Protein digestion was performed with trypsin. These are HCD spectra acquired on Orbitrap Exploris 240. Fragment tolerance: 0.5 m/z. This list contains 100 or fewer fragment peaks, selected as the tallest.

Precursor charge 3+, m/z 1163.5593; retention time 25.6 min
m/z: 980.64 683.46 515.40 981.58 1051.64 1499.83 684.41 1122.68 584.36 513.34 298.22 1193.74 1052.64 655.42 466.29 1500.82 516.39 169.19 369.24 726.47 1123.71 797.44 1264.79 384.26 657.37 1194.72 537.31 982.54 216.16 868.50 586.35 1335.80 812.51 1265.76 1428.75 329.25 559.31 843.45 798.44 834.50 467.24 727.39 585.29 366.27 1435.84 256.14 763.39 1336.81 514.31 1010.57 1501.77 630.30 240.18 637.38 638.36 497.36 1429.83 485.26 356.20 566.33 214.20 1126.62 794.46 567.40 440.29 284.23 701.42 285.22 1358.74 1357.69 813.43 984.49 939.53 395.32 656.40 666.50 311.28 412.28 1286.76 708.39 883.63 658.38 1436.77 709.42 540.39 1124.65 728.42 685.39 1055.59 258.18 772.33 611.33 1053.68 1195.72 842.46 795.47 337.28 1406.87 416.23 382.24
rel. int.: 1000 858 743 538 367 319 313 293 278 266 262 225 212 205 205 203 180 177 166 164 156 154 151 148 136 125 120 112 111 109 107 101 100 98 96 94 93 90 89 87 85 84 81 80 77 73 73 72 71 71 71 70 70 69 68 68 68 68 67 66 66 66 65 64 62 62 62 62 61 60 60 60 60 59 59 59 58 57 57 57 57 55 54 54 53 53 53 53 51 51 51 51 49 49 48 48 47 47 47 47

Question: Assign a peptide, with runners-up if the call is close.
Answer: SASKPDAPM(+15.99)NAEAAAAPASQEAAAAAAAPAEPAPAEAK - very strong

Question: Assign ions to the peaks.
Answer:
y5 515.40
y7 683.46
y8 812.51
y9 883.63
y10 980.64
y11 1051.64
y12 1122.68
y13 1193.74
y14 1264.79
y15 1335.80
y16 1406.87
b7 657.37
b13 1286.76
b14 1357.69
b15 1428.75
b16 1499.83
b18²⁺ 834.50
y5-H2O 497.36
y7-NH3 666.50
a8 726.47
y3-H2O or b7²⁺ 329.25
b6 or y6 586.35
y5 13C 516.39
b7 13C 658.38
y7 13C 684.41
y8 13C 813.43
y10 13C 981.58
y11 13C 1052.64
y12 13C 1123.71
y13 13C 1194.72
y14 13C 1265.76
y15 13C 1336.81
b14 13C 1358.74
b15 13C 1429.83
b16 13C 1500.82

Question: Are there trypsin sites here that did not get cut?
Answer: No, none.

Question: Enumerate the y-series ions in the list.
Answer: y5, y7, y8, y9, y10, y11, y12, y13, y14, y15 and y16.

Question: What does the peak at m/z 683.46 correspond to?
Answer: m/z 683.46 is identified as y7, representing the last 7 residues (PAPAEAK), charge 1+.